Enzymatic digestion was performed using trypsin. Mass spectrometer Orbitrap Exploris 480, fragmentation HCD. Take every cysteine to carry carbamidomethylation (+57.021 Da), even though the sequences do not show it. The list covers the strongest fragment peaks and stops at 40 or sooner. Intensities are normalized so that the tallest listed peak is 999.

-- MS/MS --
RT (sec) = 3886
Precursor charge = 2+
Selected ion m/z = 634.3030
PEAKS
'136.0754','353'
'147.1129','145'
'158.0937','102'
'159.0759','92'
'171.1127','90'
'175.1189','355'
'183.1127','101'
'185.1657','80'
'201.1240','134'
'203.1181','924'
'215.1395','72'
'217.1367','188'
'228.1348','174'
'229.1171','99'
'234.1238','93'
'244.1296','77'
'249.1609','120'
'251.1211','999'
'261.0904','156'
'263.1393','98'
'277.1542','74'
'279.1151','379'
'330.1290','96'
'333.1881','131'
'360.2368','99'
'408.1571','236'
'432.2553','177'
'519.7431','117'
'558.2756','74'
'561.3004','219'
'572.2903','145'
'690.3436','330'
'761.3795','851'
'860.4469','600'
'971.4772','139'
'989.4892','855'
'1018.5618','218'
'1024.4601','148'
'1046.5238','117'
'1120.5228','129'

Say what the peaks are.
a2 251.1211; y9 989.4892; y7 761.3795; y8 860.4469; b2 279.1151; y1 175.1189; y6 690.3436; b3 408.1571; y5 561.3004; y4 432.2553; internal ME 261.0904; y9-18 971.4772; internal EV-28 201.1240; y3 333.1881; y10 1120.5228; y1-17 158.0937; internal EV 229.1171; internal AEE 330.1290; internal SA 159.0759; internal VA 171.1127

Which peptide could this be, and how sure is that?
FMEVAEEVSAR
Conf.: 0.99
Lower-ranked matches: none found